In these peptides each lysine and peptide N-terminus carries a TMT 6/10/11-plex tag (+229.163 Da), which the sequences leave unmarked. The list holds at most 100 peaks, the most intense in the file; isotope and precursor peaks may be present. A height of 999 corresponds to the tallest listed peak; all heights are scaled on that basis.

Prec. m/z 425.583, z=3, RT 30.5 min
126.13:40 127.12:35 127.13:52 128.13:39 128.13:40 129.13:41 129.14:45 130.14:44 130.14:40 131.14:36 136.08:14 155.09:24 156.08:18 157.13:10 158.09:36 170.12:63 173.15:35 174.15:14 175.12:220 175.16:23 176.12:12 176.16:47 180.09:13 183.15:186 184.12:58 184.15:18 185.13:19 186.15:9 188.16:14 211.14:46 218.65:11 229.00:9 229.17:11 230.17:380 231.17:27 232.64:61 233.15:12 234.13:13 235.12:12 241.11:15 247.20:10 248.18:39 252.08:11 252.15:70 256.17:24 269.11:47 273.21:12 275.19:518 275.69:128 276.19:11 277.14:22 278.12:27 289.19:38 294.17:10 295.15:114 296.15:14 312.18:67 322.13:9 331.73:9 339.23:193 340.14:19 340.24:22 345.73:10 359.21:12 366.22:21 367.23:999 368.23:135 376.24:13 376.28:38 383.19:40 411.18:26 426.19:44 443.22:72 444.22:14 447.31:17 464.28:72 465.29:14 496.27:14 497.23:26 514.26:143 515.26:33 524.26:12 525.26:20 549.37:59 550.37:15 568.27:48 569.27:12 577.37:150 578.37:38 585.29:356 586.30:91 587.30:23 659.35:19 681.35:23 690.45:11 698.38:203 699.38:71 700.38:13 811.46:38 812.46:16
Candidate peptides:
1) HPLIAAMHR: 99%
Molecular formula: C54[13C]4H96N17[15N]O12S
Intensity explained: 77%
Cleavages seen: 8 of 8
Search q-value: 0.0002
Protein: E3 SUMO-protein ligase RanBP2 (Nup358, A0A0B4K7J2)
Taxon: Drosophila melanogaster
Measured neutral mass: 1273.727 Da
Order not fixed by the main ion series: none
Peaks accounted for: tag reporter 126.13; tag reporter 127.12; tag reporter 127.13; tag reporter 128.13; tag reporter 128.13; tag reporter 129.13; tag reporter 129.14; tag reporter 130.14; tag reporter 130.14; tag reporter 131.14; int(IA-CO) 157.13; y1-NH3 158.09; y1 175.12; y1 iso1 176.12; int(PL-CO) 183.15; b1 2+ 184.12; int(PL-CO) iso1 184.15; int(IA) 185.13; int(PL) 211.14; whole tag 230.17; whole tag iso1 231.17; b2 2+ 232.64; b2 2+ iso1 233.15; int(MH-CO) 241.11; int(IAA) 256.17; int(MH) 269.11; b3 2+ 289.19; y2-H2O 294.17; y2-NH3 295.15; y2-NH3 iso1 296.15; y2 312.18; a1 339.23; int(AMH) 340.14; a1 iso1 340.24; b4 2+ 345.73; b1 367.23; b1 iso1 368.23; int(AAMH) 411.18; y3 443.22; y3 iso1 444.22; b2 464.28; b2 iso1 465.29; y4-NH3 497.23; y4 514.26; y4 iso1 515.26; a3 549.37; a3 iso1 550.37; y5-NH3 568.27; y5-NH3 iso1 569.27; b3 577.37; b3 iso1 578.37; y5 585.29; y5 iso1 586.30; y5 iso2 587.30; y6-NH3 681.35; b4 690.45; y6 698.38; y6 iso1 699.38; y6 iso2 700.38; y7 811.46; y7 iso1 812.46

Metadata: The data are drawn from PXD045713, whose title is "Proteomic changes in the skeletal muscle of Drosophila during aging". The sample was taken from Drosophila melanogaster. The sample: run type: fraction series; strain: w1118; material: thorax (skeletal muscle), male; mixed conditions: age 1 week and 8 weeks; fraction: 11. Digestion enzyme: trypsin. Setup: Orbitrap Fusion, HCD.